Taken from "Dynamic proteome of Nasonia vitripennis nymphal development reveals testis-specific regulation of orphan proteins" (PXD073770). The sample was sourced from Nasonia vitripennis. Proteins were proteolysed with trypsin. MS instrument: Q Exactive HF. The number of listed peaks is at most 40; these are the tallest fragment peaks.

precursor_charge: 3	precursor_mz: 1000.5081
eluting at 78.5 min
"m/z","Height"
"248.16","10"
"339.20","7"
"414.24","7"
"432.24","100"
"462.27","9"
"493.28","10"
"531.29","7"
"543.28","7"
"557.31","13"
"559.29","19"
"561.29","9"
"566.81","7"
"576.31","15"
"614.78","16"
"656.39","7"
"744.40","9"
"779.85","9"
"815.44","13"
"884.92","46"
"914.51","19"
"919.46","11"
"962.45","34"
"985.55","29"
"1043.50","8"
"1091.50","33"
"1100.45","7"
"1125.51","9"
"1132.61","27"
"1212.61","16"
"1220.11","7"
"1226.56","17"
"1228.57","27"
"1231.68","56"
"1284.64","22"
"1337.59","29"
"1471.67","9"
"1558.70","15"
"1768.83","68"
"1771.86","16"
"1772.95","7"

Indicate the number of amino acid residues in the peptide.
Length: 28 residues.

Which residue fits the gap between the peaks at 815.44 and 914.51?
It works out to 99.07, which fits valine (V) (residue mass 99.07).

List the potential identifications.
KIGYNPAAVAFVPISGWHGDNMLEPSTK
Assignment confidence: 99%
Not ruled out: none close

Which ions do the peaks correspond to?
y4+ 432.24
y16+ 1768.83
b12+ 1231.68
y16++ 884.92
y10+ 1091.50
b10+ 985.55
b11+ 1132.61
y11+ 1228.57
b24++ 1284.64
b5-NH3+ 559.29
b9+ 914.51
y23++ 1212.61
y11++ 614.78
b5+ 576.31
y14+ 1558.70
int. PAAVAF 557.31
b8+ 815.44
y8+ 919.46
y2+ 248.16
b10++ 493.28
y5+ 561.29
b4+ 462.27
y13+ 1471.67
b7+ 744.40
y14++ 779.85
y19++ 1043.50
b23++ 1220.11
int. PAAV 339.20
y5-H2O+ 543.28
b11++ 566.81
y4-H2O+ 414.24

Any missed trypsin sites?
Total missed: 1 (after K1).